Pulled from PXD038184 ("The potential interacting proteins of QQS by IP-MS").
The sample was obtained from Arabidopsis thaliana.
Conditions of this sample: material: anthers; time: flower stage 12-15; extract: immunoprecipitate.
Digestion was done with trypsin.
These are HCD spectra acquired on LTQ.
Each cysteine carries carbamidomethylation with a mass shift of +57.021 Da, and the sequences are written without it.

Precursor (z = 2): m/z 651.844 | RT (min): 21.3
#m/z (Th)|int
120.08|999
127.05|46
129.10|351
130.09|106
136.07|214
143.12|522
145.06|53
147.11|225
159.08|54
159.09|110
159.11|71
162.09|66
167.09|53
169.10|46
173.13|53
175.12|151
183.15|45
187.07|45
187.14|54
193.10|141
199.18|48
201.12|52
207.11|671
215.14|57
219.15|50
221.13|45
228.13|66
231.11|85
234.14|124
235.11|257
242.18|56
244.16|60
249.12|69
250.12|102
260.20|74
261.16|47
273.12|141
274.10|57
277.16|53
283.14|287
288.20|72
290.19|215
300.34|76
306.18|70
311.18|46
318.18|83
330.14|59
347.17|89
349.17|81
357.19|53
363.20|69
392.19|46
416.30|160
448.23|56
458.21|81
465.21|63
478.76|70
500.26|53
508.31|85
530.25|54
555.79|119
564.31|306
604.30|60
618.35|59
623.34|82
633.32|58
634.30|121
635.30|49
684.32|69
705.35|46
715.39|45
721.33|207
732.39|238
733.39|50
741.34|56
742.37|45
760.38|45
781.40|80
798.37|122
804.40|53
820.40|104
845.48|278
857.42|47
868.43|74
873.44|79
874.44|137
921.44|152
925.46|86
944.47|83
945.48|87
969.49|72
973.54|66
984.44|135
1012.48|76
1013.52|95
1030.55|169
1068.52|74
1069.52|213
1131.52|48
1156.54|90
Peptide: [Formyl]-FPGQLNSDLRK
Probability: 80%
Also possible: nothing close
Precursor neutral mass: 1301.673 Da
Marked peaks:
- Imm-F, 120.08
- y1-H2O, 129.10
- y1-NH3, 130.09
- y1, 147.11
- b2, 273.12
- PGQ internal, 283.14
- b3, 330.14
- y3, 416.30
- b4, 458.21
- y8-NH3++, 478.76
- y10-NH3++, 555.79
- y10++, 564.31
- y5, 618.35
- y6-NH3, 715.39
- y6, 732.39
- y7, 845.48
- y8, 973.54
- y9-NH3, 1013.52
- y9, 1030.55